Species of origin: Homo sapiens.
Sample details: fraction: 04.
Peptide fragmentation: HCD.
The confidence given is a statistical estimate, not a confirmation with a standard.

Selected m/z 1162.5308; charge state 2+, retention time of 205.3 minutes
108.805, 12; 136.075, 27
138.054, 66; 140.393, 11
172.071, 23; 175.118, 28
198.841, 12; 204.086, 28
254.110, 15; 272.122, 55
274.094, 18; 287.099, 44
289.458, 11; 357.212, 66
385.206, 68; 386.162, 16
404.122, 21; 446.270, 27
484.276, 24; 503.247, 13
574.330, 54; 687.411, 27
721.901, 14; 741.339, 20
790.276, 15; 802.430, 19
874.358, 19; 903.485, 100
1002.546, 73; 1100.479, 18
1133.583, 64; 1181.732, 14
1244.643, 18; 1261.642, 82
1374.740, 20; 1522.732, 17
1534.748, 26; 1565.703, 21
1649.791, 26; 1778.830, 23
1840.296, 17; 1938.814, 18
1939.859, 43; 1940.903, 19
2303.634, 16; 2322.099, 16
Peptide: NGDVC[Carbamidomethyl]QDC[Carbamidomethyl]IQMVTDIQTAVR with an M+1 precursor
Estimated probability: 90%
Modifications: carbamidomethylation on C5 and carbamidomethylation on C8; Formula: C92H155N29O35S3; Calculated monoisotopic mass: 2322.0403 Da; Cleavages seen: 15 of 19; Species: Homo sapiens; Neutral mass: 2323.047 Da (M+1 peak); Order taken from the database: N1-G2, C5-Q6, T17-V19
Matched peaks:
903.485: y8+
1261.642: y11+
1002.546: y9+
1133.583: y10+
272.122: internal GDV
574.330: y5+
287.099: b3+
175.118: y1+
687.411: y6+
446.270: y4+
1534.748: y13+
1649.791: y14+
172.071: b2+
404.122: internal C[Carbamidomethyl]QD
1374.740: y12+
802.430: y7+
1244.643: y11-NH3+
386.162: b4+